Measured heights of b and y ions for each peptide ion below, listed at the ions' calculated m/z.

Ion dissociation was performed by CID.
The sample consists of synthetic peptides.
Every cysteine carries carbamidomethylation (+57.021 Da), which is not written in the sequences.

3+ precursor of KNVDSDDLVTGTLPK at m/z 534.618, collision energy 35
m=244.166;h=11 [y2]
m=308.687;h=12 [y6(2+)]
m=357.250;h=3 [y3]
m=358.221;h=20 [y7(2+)]
m=387.667;h=3 [b7(2+)]
m=414.763;h=3 [y8(2+)]
m=444.209;h=24 [b8(2+)]
m=457.241;h=2 [b4]
m=458.297;h=6 [y4]
m=493.743;h=100 [b9(2+)]
m=515.319;h=45 [y5]
m=529.790;h=1 [y10(2+)]
m=544.273;h=18 [b5]
m=572.778;h=2 [b11(2+)]
m=616.366;h=100 [y6]
m=623.302;h=7 [b12(2+)]
m=659.299;h=2 [b6]
m=680.354;h=14 [y13(2+)]
m=715.435;h=25 [y7]
m=728.370;h=3 [b14(2+)]
m=737.375;h=1 [y14(2+)]
m=774.326;h=17 [b7]
m=828.519;h=1 [y8]
m=887.411;h=36 [b8]
m=986.479;h=8 [b9]

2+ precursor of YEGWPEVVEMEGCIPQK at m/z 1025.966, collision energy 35
m=350.135;h=3 [b3]
m=372.224;h=12 [y3]
m=485.308;h=3 [y4]
m=536.214;h=11 [b4]
m=645.339;h=2 [y5]
m=702.360;h=10 [y6]
m=758.363;h=10 [y13(2+)]
m=762.309;h=2 [b6]
m=831.403;h=8 [y7]
m=851.402;h=6 [y14(2+)]
m=861.378;h=8 [b7]
m=879.913;h=4 [y15(2+)]
m=960.446;h=9 [b8]
m=962.443;h=9 [y8]
m=1089.489;h=3 [b9]
m=1091.486;h=24 [y9]
m=1190.554;h=23 [y10]
m=1220.529;h=3 [b10]
m=1289.623;h=7 [y11]
m=1349.572;h=6 [b11]
m=1406.593;h=2 [b12]
m=1418.665;h=3 [y12]
m=1515.718;h=100 [y13]
m=1566.624;h=3 [b13]
m=1679.708;h=25 [b14]
m=1758.819;h=1 [y15]
m=1904.819;h=3 [b16]

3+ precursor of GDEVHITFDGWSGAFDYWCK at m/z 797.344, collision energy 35
m=302.098;h=2 [b3]
m=307.143;h=16 [y2]
m=326.158;h=3 [b6(2+)]
m=328.647;h=2 [y4(2+)]
m=386.160;h=1 [y5(2+)]
m=401.167;h=2 [b4]
m=450.217;h=4 [b8(2+)]
m=459.694;h=8 [y6(2+)]
m=493.223;h=27 [y3]
m=495.213;h=8 [y7(2+)]
m=507.730;h=4 [b9(2+)]
m=523.724;h=5 [y8(2+)]
m=536.241;h=2 [b10(2+)]
m=538.226;h=5 [b5]
m=567.240;h=30 [y9(2+)]
m=629.280;h=32 [b11(2+)]
m=651.310;h=19 [b6]
m=656.286;h=41 [y4]
m=660.279;h=15 [y10(2+)]
m=672.796;h=30 [b12(2+)]
m=688.790;h=13 [y11(2+)]
m=701.307;h=25 [b13(2+)]
m=736.826;h=81 [b14(2+)]
m=746.304;h=11 [y12(2+)]
m=752.357;h=32 [b7]
m=771.313;h=67 [y5]
m=810.360;h=9 [b15(2+)]
m=819.838;h=6 [y13(2+)]
m=867.873;h=18 [b16(2+)]
m=870.362;h=9 [y14(2+)]
m=899.426;h=9 [b8]
m=918.381;h=100 [y6]
m=926.904;h=9 [y15(2+)]
m=949.405;h=41 [b17(2+)]
m=989.419;h=28 [y7]
m=995.433;h=3 [y16(2+)]
m=1014.453;h=17 [b9]
m=1042.445;h=27 [b18(2+)]
m=1044.967;h=6 [y17(2+)]
m=1046.440;h=69 [y8]
m=1071.474;h=19 [b10]
m=1109.489;h=9 [y18(2+)]
m=1122.460;h=35 [b19(2+)]
m=1133.472;h=42 [y9]
m=1257.553;h=19 [b11]
m=1319.551;h=1 [y10]
m=1344.585;h=8 [b12]
m=1376.573;h=2 [y11]
m=1401.607;h=1 [b13]
m=1472.644;h=1 [b14]

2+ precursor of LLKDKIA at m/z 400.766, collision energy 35
m=203.139;h=8 [y2]
m=227.175;h=23 [b2]
m=287.682;h=20 [y5(2+)]
m=299.700;h=2 [b5(2+)]
m=331.234;h=4 [y3]
m=344.224;h=32 [y6(2+)]
m=355.270;h=2 [b3]
m=356.242;h=56 [b6(2+)]
m=446.261;h=16 [y4]
m=470.297;h=6 [b4]
m=574.356;h=100 [y5]
m=598.392;h=20 [b5]
m=687.440;h=11 [y6]
m=711.476;h=5 [b6]

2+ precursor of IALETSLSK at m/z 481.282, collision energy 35
m=185.128;h=43 [b2]
m=234.145;h=3 [y2]
m=298.213;h=10 [b3]
m=347.229;h=2 [y3]
m=389.221;h=33 [y7(2+)]
m=424.740;h=1 [y8(2+)]
m=427.255;h=9 [b4]
m=434.261;h=8 [y4]
m=528.303;h=2 [b5]
m=535.309;h=27 [y5]
m=664.351;h=46 [y6]
m=728.419;h=2 [b7]
m=777.435;h=100 [y7]
m=848.472;h=28 [y8]

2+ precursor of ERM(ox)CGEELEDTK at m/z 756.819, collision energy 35
m=248.160;h=53 [y2]
m=363.187;h=14 [y3]
m=492.230;h=8 [y4]
m=605.314;h=17 [y5]
m=633.242;h=6 [b10(2+)]
m=650.238;h=3 [b5]
m=683.766;h=3 [b11(2+)]
m=692.298;h=56 [y11(2+)]
m=734.357;h=22 [y6]
m=779.281;h=8 [b6]
m=908.324;h=19 [b7]
m=920.421;h=6 [y8]
m=1021.408;h=8 [b8]
m=1080.451;h=3 [y9]
m=1150.450;h=25 [b9]
m=1227.487;h=3 [y10]
m=1265.477;h=100 [b10]
m=1366.525;h=14 [b11]

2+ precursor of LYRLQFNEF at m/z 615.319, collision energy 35
m=277.155;h=21 [b2]
m=295.129;h=6 [y2]
m=409.172;h=8 [y3]
m=433.256;h=24 [b3]
m=468.259;h=13 [b7(2+)]
m=477.246;h=6 [y7(2+)]
m=532.780;h=100 [b8(2+)]
m=546.340;h=15 [b4]
m=556.240;h=25 [y4]
m=674.398;h=66 [b5]
m=684.299;h=7 [y5]
m=797.383;h=15 [y6]
m=821.467;h=40 [b6]
m=935.510;h=32 [b7]
m=953.484;h=11 [y7]
m=1064.552;h=19 [b8]